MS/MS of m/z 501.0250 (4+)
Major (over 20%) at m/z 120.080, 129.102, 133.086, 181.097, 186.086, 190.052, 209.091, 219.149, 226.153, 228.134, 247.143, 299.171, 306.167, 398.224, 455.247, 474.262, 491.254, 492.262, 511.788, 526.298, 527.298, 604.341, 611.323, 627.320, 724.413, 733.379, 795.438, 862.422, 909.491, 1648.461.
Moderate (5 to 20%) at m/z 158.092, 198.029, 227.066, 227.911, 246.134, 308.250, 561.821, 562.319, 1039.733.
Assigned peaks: y_1-NH3 at 158.092, y_3 2+ at 181.097, internal NA at 186.086, b_2-H2O at 209.091, internal PK at 226.153, internal LN at 228.134, b_5-H2O 2+ at 246.134, internal LNA at 299.171, y_5 2+ at 306.167, y_7 2+ at 398.224, y_8 2+ at 455.247, y_4 at 474.262, b_5-H2O at 491.254, y_9 2+ at 511.788, b_6-H2O at 604.341, y_5 at 611.323, y_6 at 724.413, b_7-H2O at 733.379, y_7 at 795.438, b_8-H2O at 862.422, y_8 at 909.491
Peptide candidates:
1. EPPKGLEEVLNAIHLEGR (90%)
Calculated mass: 2000.0691 Da
Backbone bonds with an ion: 7 of 17
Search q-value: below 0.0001
From protein: E3 ubiquitin-protein ligase hecd-1 (hecd-1, V6CLA2)
Neutral mass: 2000.071 Da
Residues whose order the peaks leave open: E1-V9, E16-R18

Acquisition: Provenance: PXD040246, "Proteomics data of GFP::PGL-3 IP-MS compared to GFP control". Taxonomy: Caenorhabditis elegans. Conditions of this sample: material: embryos; treatment: heat stress (26 °C); extract: GFP-Trap immunoprecipitation. Proteins were proteolysed with trypsin. Instrument and fragmentation method: Orbitrap Exploris 480, HCD.